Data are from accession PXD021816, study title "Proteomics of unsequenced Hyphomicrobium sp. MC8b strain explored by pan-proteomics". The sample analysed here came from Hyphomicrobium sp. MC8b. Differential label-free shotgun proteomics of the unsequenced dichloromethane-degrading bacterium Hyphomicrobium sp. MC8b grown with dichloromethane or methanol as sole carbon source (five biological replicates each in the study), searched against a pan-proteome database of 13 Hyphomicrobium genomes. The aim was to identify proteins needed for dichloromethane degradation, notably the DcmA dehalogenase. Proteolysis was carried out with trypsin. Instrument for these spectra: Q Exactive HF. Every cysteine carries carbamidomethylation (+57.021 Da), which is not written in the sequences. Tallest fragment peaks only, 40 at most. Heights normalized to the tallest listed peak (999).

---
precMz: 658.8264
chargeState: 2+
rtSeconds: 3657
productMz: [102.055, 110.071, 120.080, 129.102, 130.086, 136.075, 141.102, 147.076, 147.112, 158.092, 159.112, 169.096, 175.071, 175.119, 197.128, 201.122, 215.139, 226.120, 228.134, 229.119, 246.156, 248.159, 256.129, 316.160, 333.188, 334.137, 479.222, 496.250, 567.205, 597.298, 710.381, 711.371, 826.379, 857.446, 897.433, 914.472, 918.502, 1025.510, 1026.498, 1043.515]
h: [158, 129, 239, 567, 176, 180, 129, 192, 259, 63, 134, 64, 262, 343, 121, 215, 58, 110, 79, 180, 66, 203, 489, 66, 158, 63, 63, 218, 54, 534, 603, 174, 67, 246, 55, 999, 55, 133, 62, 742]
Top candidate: SSVEGFLTFSSR, probability 99%
PTMs: none | Chemical formula: C58H89N15O20 | Matched intensity: 68% | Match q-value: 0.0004 | Residues the ladder does not order: F9-S11
Fragment matches:
914.472	y8
1043.515	y9
710.381	y6
597.298	y5
256.129	b3-H2O
175.119	y1
175.071	b2
857.446	y7
120.080	Imm-F
496.250	y4
201.122	int VE-CO
147.076	a2
229.119	int VE
102.055	Imm-E
1025.510	y9-H2O
197.128	int LT-H2O
158.092	y1-NH3
334.137	int EGF
479.222	y4-NH3
215.139	int LT